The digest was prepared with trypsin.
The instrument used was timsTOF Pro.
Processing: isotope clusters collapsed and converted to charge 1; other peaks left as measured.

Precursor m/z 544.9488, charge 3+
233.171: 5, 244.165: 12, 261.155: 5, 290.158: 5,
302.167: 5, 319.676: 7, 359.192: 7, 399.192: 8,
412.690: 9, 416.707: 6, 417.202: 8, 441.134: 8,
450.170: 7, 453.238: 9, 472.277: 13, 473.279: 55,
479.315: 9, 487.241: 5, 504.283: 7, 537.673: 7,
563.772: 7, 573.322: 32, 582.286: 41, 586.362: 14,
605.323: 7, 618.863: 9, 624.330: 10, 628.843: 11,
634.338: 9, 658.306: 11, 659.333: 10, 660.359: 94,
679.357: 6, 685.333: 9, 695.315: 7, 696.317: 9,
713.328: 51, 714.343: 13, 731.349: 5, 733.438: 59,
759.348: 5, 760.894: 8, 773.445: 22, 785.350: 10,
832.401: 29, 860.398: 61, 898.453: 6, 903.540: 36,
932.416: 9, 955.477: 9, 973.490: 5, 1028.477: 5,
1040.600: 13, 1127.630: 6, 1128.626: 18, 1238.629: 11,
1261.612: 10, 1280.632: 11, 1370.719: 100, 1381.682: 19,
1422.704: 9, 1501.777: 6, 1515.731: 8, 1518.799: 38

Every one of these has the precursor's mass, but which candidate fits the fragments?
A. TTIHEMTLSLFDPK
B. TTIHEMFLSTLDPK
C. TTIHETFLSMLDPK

B

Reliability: high, 99%
Ion assignments: 244.17 is y2, 359.19 is y3, 453.24 is b4, 472.28 is y4, 487.24 is b8²⁺, 573.32 is y5, 582.29 is b5, 659.33 is y11²⁺, 660.36 is y6, 685.33 is a6, 695.32 is b6-H2O, 713.33 is b6, 773.45 is y7, 832.40 is a7, 860.40 is b7, 955.48 is b8-H2O, 973.49 is b8